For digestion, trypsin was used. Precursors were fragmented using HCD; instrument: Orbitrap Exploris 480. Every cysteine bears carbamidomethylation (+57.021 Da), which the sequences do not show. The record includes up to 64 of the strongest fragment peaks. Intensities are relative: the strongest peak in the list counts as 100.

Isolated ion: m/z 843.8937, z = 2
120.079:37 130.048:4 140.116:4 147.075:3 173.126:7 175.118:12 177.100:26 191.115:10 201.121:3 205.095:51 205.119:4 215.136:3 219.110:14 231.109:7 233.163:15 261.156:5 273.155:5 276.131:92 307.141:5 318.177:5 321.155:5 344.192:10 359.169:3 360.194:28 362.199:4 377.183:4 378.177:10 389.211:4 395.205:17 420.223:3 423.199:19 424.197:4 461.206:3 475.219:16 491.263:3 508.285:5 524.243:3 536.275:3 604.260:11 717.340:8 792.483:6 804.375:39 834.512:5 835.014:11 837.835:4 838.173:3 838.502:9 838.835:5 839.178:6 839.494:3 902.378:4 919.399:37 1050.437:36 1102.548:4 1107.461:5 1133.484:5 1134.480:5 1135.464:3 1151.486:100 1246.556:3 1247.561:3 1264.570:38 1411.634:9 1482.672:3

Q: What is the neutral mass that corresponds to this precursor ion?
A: 1685.773 Da, the result of (m/z minus 1.00728) times 2.

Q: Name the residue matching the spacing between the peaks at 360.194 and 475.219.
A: Taking the difference yields 115.025, in agreement with aspartate (D), residue mass 115.027.

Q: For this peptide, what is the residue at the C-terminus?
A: Arginine, symbol R.

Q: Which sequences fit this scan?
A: GFAFITMDSLEDANR
Confidence in the match: confident

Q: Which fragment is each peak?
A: y10 1151.486 | b3 276.131 | b2 205.095 | y7 804.375 | y11 1264.570 | y8 919.399 | F immonium 120.079 | y9 1050.437 | y3 360.194 | a2 177.100 | b4 423.199 | a4 395.205 | y4 475.219 | int. FI-CO 233.163 | int. FA 219.110 | y1 175.118 | y5 604.260 | int. FA-CO 191.115 | y12 1411.634 | y6 717.340 | int. SL-CO 173.126 | y10-H2O isotope 1134.480 | y10-H2O 1133.484 | a5 508.285 | int. FI 261.156 | y8-NH3 902.378 | int. SL 201.121 | y11-H2O isotope 1247.561 | y11-H2O 1246.556 | int. IT 215.136 | y13 1482.672 | b5 536.275

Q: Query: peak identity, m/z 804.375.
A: m/z 804.375: y7, the last 7 residues (SLEDANR), charge 1+.